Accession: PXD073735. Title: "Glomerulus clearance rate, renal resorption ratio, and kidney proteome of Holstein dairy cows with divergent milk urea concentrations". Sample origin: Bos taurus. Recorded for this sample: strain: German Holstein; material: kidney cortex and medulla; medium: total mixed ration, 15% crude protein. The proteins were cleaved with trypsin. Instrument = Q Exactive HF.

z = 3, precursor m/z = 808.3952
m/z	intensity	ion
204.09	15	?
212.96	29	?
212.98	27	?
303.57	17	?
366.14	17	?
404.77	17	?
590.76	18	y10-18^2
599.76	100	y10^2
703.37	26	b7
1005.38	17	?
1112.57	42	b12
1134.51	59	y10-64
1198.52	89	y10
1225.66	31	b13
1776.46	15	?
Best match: KTAVGVM[+15.9949]PPGSAIPGTNM[+15.9949]YNTER
Probability correct: 60%
Other contenders: none of these (confidence 40%)